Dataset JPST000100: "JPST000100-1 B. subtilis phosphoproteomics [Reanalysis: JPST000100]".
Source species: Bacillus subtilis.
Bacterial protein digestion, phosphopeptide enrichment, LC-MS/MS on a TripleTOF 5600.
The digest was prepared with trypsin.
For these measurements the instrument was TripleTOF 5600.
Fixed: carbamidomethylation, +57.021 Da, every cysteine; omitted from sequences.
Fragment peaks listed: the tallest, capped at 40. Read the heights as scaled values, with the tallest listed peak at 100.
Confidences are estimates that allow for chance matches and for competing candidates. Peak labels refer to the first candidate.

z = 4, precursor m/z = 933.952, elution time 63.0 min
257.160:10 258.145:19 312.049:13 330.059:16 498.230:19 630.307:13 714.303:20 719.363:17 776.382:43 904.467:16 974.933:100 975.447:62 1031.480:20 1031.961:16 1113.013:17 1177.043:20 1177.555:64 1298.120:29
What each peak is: 719.363 is y6; 776.382 is y7 +G; 904.467 is y8 +K; 498.230 is b4; 714.303 is b6 +TD; 974.933 is b16^2; 1031.480 is b17^2 +I; 1113.013 is b18^2 +Y; 1177.043 is b20^2 +AG; 1298.120 is b22^2 +IE; 257.160 is y2-H2O; 258.145 is y2-NH3
Candidate: RPEDTDMVIFRENTEDIYAGIEYAKGSEEVQK
Confidence: fairly confident
Alternatives: none close
Mods: none | Cleavages seen: 10 of 31 | Source protein: Isocitrate dehydrogenase [NADP] (icd, P39126) | Observed mass: 3731.779 Da